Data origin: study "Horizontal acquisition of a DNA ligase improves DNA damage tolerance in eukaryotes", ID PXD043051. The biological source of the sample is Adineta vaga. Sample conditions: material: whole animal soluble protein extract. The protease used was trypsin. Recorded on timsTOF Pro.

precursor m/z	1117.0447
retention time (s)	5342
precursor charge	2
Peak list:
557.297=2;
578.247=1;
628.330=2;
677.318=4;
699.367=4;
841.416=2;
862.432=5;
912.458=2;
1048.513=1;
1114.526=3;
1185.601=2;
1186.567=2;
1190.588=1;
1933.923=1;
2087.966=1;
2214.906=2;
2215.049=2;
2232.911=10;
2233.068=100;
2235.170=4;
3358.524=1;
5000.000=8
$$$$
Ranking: {"ALDKEAAYWAAMASYMEAIK": "99%"}
Molecular formula: C101H153N23O30S2 | Explained intensity: 80% | Order taken from the database: A1-D3, K4-E5, S14-K20
Peak assignments: 557.30 is b5, 628.33 is b6, 677.32 is y12-H2O(2+), 699.37 is b7, 841.42 is y7, 862.43 is b8, 912.46 is y8, 1048.51 is b9, 1114.53 is y10, 1190.59 is b11, 1933.92 is y17, 2233.07 is precursor